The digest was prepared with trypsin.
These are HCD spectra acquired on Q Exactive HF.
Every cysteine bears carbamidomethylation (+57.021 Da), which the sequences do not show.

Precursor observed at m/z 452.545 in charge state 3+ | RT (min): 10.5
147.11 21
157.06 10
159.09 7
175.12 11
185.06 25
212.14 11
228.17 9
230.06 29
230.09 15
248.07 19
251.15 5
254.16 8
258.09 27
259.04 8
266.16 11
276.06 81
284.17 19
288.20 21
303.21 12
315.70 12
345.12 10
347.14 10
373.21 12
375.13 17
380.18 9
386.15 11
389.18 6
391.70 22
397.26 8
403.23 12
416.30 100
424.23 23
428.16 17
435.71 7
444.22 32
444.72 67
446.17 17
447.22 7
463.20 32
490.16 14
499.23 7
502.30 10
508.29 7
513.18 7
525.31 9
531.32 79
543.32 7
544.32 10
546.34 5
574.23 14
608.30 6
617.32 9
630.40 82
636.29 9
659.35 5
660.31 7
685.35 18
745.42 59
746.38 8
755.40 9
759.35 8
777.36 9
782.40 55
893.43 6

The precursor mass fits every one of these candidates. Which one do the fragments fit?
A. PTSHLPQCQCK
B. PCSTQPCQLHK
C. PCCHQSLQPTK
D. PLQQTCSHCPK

Final answer: B, PCSTQPCQLHK.

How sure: very strong
What each peak is: 782.40 y6; 258.09 b2; 391.70 y6++; 147.11 y1; 284.17 y2; 685.35 y5; 428.16 b4-H2O; 446.17 b4; 230.09 a2; 574.23 b5; 266.16 y2-H2O; 386.15 QPC internal; 345.12 b3; 525.31 y4; 636.29 PCQLH internal; 397.26 y3; 508.29 y4-NH3; 499.23 PCQL internal; 447.22 y7-NH3++; 893.43 y7-NH3